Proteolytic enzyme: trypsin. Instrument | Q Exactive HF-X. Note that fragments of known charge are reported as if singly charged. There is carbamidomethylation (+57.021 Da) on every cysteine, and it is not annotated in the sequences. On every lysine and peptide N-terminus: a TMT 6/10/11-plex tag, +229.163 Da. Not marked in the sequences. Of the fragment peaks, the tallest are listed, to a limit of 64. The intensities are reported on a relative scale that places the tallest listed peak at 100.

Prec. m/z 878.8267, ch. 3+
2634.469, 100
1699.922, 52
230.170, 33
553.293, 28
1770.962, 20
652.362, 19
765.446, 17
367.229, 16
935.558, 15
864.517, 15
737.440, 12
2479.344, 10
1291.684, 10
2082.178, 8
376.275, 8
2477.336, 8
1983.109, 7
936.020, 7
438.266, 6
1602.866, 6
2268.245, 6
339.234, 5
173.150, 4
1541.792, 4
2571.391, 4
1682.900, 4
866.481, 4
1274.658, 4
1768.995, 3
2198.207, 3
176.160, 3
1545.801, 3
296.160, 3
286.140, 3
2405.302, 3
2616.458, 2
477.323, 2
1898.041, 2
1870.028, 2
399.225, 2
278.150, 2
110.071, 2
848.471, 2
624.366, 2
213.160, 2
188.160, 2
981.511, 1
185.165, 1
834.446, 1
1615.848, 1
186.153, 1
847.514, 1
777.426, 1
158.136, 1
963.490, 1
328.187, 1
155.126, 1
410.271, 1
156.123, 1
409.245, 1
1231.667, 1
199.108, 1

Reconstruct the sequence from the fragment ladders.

In neutral form, the 3+ precursor at m/z 878.8267 has a mass of 2633.458 Da.

Reading the y ions from the C-terminus, with water plus a proton (19.018) as the start:
y1 376.275: +357.257 = K(+229.16)
y2 477.323: +101.048 = T
y4 737.440: +260.117 = a gap that fits L/I + M(+15.99), or P + Y (order open)
y5 866.481: +129.041 = E
y6 981.511: +115.030 = D
y? 1291.684: +310.173 = an unread stretch
y? 1602.866: +311.182 = an unread stretch
y? 1699.922: +97.056 = P
y? 1770.962: +71.040 = A
y? 1870.028: +99.066 = V
y? 1983.109: +113.081 = L/I
y? 2082.178: +99.069 = V
y? 2268.245: +186.067 = a gap that fits W, or A + D, or E + G (order open)
Spacing between the final y ion and MH+: 366.22 = H with the terminal +229.16

From a start of one proton (1.007), the b ions read from the N-terminal end:
b1 367.229: +366.222 = H with the terminal +229.16
b2 438.266: +71.037 = A
b3 553.293: +115.027 = D
b4 652.362: +99.069 = V
b5 765.446: +113.084 = L/I
b6 864.517: +99.071 = V
b7 935.558: +71.041 = A
b? 1768.995: +833.437 = an unread stretch
b? 1898.041: +129.046 = E

Sequence with mass gaps: HADVLVAP[gap 311.182][gap 310.173]DE[gap 260.117]TK. L is written for L/I.

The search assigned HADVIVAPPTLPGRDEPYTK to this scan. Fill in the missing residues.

The gap of 311.182 is PTL, calculated 311.185.
The gap of 310.173 is PGR, calculated 310.175.
The gap of 260.117 is PY, calculated 260.116.
The peptide's calculated mass is 2633.458 Da.

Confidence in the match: almost certain
Peak labels: 376.275 (y1), 477.323 (y2), 737.440 (y4), 866.481 (y5), 981.511 (y6), 1291.684 (y9), 1602.866 (y12), 1699.922 (y13), 1770.962 (y14), 1870.028 (y15), 1983.109 (y16), 2082.178 (y17), 2268.245 (y19), 367.229 (b1), 438.266 (b2), 553.293 (b3), 652.362 (b4), 765.446 (b5), 864.517 (b6), 935.558 (b7), 1768.995 (b15), 1898.041 (b16), 848.471 (y5-H2O), 963.490 (y6-H2O), 1274.658 (y9-NH3), 1682.900 (y13-NH3), 339.234 (a1), 410.271 (a2), 624.366 (a4), 2634.469 (prec), 185.165 (int(VI-CO)), 199.108 (int(PT)), 213.160 (int(VI)), 278.150 (int(PPT-H2O)), 286.140 (int(ADV)), 296.160 (int(PPT)), 328.187 (int(DVI)), 399.225 (int(ADVI)), 409.245 (int(PPTL)), 110.071 (imm(H)), 230.170 (whole tag)